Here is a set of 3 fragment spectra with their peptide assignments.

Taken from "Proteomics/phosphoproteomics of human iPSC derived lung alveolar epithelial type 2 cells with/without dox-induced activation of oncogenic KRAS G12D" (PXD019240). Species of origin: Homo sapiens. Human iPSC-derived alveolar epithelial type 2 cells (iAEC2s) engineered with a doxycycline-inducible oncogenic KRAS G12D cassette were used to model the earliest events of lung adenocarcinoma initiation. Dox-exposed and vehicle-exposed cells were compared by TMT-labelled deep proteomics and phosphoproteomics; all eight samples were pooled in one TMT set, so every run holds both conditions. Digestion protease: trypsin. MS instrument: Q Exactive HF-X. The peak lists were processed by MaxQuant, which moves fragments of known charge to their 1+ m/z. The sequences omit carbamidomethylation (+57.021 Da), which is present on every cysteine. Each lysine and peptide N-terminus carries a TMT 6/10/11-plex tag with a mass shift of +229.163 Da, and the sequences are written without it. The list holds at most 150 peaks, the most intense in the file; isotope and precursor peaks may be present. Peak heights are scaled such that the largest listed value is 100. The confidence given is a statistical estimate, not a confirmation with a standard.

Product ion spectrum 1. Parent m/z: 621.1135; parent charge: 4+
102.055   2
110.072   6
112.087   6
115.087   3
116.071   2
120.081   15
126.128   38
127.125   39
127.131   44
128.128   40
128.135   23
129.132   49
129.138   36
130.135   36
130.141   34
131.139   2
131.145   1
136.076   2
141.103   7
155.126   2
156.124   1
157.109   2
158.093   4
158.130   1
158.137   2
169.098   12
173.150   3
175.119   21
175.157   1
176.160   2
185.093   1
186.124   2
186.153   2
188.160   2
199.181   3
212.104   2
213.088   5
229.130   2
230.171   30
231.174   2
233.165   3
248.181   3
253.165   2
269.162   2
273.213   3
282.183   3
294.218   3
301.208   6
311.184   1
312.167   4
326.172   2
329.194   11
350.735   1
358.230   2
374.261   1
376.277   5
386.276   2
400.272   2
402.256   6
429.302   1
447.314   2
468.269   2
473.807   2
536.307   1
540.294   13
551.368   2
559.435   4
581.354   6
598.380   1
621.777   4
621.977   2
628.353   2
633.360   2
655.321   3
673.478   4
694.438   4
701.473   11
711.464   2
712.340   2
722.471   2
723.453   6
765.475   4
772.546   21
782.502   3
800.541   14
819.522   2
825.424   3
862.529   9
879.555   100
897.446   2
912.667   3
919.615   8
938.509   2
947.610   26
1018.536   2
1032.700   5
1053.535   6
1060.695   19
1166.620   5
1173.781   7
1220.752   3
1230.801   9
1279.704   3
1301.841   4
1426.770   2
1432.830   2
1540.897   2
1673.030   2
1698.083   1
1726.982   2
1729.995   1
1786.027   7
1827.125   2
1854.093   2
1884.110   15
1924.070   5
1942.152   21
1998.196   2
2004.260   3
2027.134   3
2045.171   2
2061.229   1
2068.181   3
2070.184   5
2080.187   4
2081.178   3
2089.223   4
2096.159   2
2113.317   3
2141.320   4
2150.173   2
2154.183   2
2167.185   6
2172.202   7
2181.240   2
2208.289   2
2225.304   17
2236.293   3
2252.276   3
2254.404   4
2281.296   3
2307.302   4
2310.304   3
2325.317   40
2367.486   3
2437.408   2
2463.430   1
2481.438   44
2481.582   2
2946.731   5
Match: ATPEEKLKLEDFFAR (high, 99%)
Ions assigned:
- y1, 175.119
- y4, 540.294
- y5, 655.321
- y7, 897.446
- y11, 1854.093
- y13, 2080.187
- y14, 2181.240
- b1, 301.208
- b2, 402.256
- b4, 628.353
- b9, 1698.083
- b10, 1827.125
- b11, 1942.152
- b12, 2089.223
- b13, 2236.293
- y1-H2O, 157.109
- y1-NH3, 158.093
- y2-NH3, 229.130
- a1, 273.213
- a2, 374.261
- a12, 2061.229
- a13, 2208.289
- parent, 2481.438
- imm(E), 102.055
- imm(R-NH3), 112.087
- imm(F), 120.081
- intact tag, 230.171
- reporter, 126.128
- reporter, 127.125
- reporter, 127.131
- reporter, 128.128
- reporter, 128.135
- reporter, 129.132
- reporter, 129.138
- reporter, 130.135
- reporter, 130.141
- reporter, 131.139
- reporter, 131.145
- intact tag M+1, 231.174
- y13 M+1, 2081.178

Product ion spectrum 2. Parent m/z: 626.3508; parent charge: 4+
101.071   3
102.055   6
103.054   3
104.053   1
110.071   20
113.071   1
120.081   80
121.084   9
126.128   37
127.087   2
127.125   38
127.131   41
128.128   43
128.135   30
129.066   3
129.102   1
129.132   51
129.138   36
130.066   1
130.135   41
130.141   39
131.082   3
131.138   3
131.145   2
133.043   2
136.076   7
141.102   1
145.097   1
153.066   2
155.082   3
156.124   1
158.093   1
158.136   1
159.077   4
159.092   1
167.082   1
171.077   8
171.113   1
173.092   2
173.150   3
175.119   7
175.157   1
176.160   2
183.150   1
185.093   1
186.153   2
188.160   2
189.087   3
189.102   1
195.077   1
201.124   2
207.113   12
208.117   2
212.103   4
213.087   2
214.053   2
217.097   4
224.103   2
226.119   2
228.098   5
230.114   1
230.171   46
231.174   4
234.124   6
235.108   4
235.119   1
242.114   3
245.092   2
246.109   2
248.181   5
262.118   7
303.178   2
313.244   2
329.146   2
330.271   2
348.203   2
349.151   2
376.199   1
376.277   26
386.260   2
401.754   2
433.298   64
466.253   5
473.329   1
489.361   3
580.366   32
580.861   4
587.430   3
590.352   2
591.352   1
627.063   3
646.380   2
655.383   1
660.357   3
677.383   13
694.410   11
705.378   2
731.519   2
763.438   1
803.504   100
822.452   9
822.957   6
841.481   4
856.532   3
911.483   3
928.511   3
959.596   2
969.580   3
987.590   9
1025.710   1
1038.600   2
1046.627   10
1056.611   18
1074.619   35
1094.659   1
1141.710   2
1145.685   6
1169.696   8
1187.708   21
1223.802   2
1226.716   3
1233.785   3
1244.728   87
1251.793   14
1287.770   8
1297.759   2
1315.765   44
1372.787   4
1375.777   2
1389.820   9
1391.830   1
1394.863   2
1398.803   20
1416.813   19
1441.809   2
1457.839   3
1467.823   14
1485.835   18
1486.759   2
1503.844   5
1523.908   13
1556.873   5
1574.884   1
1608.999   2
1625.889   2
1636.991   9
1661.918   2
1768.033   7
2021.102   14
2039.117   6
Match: KTDPSSLGATSASFNFGK (high, 99%)
Ions assigned:
- y1, 376.277
- y2, 433.298
- y3, 580.366
- y4, 694.410
- y5, 841.481
- y6, 928.511
- b1, 587.430
- b3, 803.504
- b5, 987.590
- b6, 1074.619
- b7, 1187.708
- b8, 1244.728
- b9, 1315.765
- b10, 1416.813
- b11, 1503.844
- b12, 1574.884
- b13, 1661.918
- y4-NH3, 677.383
- y6-NH3, 911.483
- b5-H2O, 969.580
- b6-H2O, 1056.611
- b7-H2O, 1169.696
- b8-H2O, 1226.716
- b9-H2O, 1297.759
- b10-H2O, 1398.803
- b11-H2O, 1485.835
- b12-H2O, 1556.873
- b13-H2O++, 822.452
- a5, 959.596
- a6, 1046.627
- a9, 1287.770
- internal-GA-CO, 101.071
- internal-GA, 129.066
- internal-SA-CO, 131.082
- internal-AT-CO, 145.097
- internal-AT-H2O, 155.082
- internal-SA, 159.077
- internal-PS-H2O, 167.082
- internal-TS-H2O, 171.077
- internal-LG, 171.113
- internal-AT, 173.092
- internal-PS, 185.093
- internal-TS, 189.087
- internal-SL, 201.124
- internal-SF-CO, 207.113
- internal-GAT-H2O, 212.103
- internal-DP, 213.087
- internal-SF-H2O, 217.097
- internal-SAS-H2O, 228.098
- internal-GAT, 230.114
- internal-FN-CO, 234.124
- internal-SF, 235.108
- internal-SAS, 246.109
- internal-FN, 262.118
- internal-SFN, 349.151
- imm(F), 120.081
- intact tag, 230.171
- reporter, 126.128
- reporter, 127.125
- reporter, 127.131
- reporter, 128.128
- reporter, 128.135
- reporter, 129.132
- reporter, 129.138
- reporter, 130.135
- reporter, 130.141
- reporter, 131.138
- reporter, 131.145
- imm(F) M+1, 121.084
- internal-SF-CO M+1, 208.117
- intact tag M+1, 231.174
- b13-H2O++ M+1, 822.957

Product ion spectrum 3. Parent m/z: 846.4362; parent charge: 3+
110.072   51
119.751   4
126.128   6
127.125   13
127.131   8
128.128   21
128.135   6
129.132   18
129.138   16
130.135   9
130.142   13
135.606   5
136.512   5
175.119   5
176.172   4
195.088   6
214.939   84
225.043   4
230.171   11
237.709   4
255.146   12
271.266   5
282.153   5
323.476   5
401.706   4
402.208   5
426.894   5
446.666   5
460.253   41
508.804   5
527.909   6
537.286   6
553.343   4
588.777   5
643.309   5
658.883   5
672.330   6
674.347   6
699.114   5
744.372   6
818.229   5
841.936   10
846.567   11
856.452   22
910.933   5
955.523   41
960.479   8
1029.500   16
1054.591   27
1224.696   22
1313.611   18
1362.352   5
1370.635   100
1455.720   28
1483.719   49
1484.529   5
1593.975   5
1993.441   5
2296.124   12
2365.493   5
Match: SGYHQSASEHGLVVIAPDTSPR (high, 99%)
Ions assigned:
- y1, 175.119
- y4, 460.253
- y6, 672.330
- y8, 856.452
- y9, 955.523
- y10, 1054.591
- y12, 1224.696
- b3, 537.286
- b4, 674.347
- b5++, 401.706
- b7, 960.479
- b9++, 588.777
- b10, 1313.611
- b11, 1370.635
- b12, 1483.719
- y2-NH3, 255.146
- b8-H2O, 1029.500
- a12, 1455.720
- internal-HG, 195.088
- imm(H), 110.072
- intact tag, 230.171
- reporter, 126.128
- reporter, 127.125
- reporter, 127.131
- reporter, 128.128
- reporter, 128.135
- reporter, 129.132
- reporter, 129.138
- reporter, 130.135
- reporter, 130.142